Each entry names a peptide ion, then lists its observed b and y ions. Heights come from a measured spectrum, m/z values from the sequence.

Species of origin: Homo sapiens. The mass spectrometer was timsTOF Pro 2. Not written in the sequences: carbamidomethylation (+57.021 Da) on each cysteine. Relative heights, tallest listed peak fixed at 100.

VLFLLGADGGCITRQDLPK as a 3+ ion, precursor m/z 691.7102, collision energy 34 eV
244.166	62	y2
357.250	62	y3
360.228	91	b3
473.312	38	b4
594.314	39	y10++
622.824	78	y11++
680.338	75	y12++
715.856	74	y13++
744.367	100	y14++
756.436	14	y6
800.909	57	y15++
801.427	36	b15++
829.482	30	b8
857.451	48	y16++
857.484	39	y7
858.941	53	b16++
930.985	91	y17++
987.527	32	y18++
1187.620	33	y10
1244.642	42	y11
1359.669	4	y12

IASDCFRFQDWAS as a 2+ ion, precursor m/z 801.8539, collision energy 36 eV
272.160	32	b3
363.166	100	y3
478.193	46	y4
547.218	71	b5
694.286	56	b6
753.320	62	y6
850.388	63	b7
909.421	17	y7
997.456	39	b8
1056.490	12	y8
1125.515	23	b9
1216.520	34	y9
1240.542	50	b10
1418.579	48	y11
1426.621	29	b11
1489.616	13	y12

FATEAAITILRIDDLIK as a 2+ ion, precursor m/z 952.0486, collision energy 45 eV
219.113	33	b2
260.197	26	y2
320.160	48	b3
373.281	100	y3
449.203	20	b4
488.308	83	y4
520.240	66	b5
591.277	71	b6
603.335	10	y5
704.361	50	b7
716.419	24	y6
805.409	28	b8
872.520	38	y7
918.493	24	b9
985.604	52	y8
1031.577	23	b10
1098.688	39	y9
1187.678	24	b11
1199.736	32	y10
1300.762	11	b12
1312.820	38	y11
1383.857	23	y12
1415.789	14	b13
1454.894	26	y13
1530.816	15	b14
1643.900	31	b15
1684.984	14	y15

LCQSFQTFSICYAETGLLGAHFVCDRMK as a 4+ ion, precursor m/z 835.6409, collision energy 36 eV
274.122	38	b2
402.181	19	b3
434.254	26	y3
489.213	27	b4
636.281	23	b5
709.312	25	y5
752.382	65	y13++
764.340	50	b6
802.905	70	y14++
865.387	34	b7
867.427	31	y15++
902.945	100	y16++
955.449	30	y7
984.477	23	y17++
1012.456	24	b8
1064.492	34	y18++
1092.508	19	y8
1099.488	34	b9
1121.034	21	y19++
1164.550	61	y20++
1212.572	24	b10
1238.084	3	y21++
1288.608	19	y22++
1372.602	16	b11

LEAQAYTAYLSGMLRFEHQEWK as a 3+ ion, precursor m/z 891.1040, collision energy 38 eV
314.171	100	b3
333.192	24	y2
442.230	52	b4
676.330	60	b6
730.859	97	y11++
777.378	39	b7
848.415	36	b8
912.448	51	y14++
947.967	62	y15++
998.491	18	y16++
1080.023	87	y17++
1115.541	82	y18++
1179.570	48	y19++
1215.089	66	y20++
1279.610	71	y21++

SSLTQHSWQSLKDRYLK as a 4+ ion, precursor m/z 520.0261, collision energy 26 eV
260.197	18	y2
511.803	40	y8++
575.833	96	y9++
579.361	32	y4
628.307	28	b11++
654.321	25	b6
668.872	39	y10++
694.388	38	y5
712.388	95	y11++
780.918	100	y12++
822.483	25	y6
844.947	55	y13++
895.471	69	y14++
1022.599	38	y8
1150.658	22	y9
1423.769	18	y11

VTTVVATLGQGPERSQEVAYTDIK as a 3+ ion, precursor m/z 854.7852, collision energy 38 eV
302.171	57	b3
401.239	48	b4
476.271	16	y4
500.308	28	b5
571.345	21	b6
639.335	38	y5
672.393	19	b7
710.372	26	y6
768.389	31	y13++
785.477	38	b8
796.899	33	y14++
809.440	22	y7
860.929	34	y15++
889.439	49	y16++
938.483	33	y8
945.981	41	y17++
996.505	30	y18++
1032.024	27	y19++
1044.042	32	b20++
1066.542	21	y9
1081.558	100	y20++
1131.092	38	y21++
1181.616	60	y22++
1232.140	22	y23++

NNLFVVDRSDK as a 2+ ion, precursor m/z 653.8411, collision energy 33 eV
229.093	57	b2
342.177	21	b3
489.246	55	b4
505.273	100	y4
588.314	39	b5
620.300	47	y5
719.368	36	y6
818.437	73	y7
958.510	53	b8
965.505	58	y8
1045.542	21	b9
1078.589	30	y9

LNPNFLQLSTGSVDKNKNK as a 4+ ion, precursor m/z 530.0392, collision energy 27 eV
495.272	48	y9++
503.294	34	y4
545.796	55	y10++
586.298	68	b5
589.312	100	y11++
645.854	30	y12++
699.382	6	b6
709.884	57	y13++
746.416	79	y6
827.441	34	b7
839.960	32	y15++
845.484	33	y7
896.981	12	y16++
932.516	30	y8

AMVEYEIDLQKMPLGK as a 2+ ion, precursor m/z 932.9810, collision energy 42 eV
302.153	92	b3
414.271	66	y4
431.196	100	b4
545.312	64	y5
594.259	28	b5
673.407	53	y6
723.302	49	b6
801.465	83	y7
914.549	45	y8
951.413	47	b8
1029.576	47	y9
1064.497	36	b9
1142.660	40	y10
1192.555	63	b10
1271.703	74	y11
1320.650	40	b11
1434.766	32	y12
1451.691	56	b12

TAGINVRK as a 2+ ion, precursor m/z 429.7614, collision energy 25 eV
402.282	29	y3
516.325	100	y4
629.409	44	y5
686.431	81	y6
712.410	4	b7
757.468	50	y7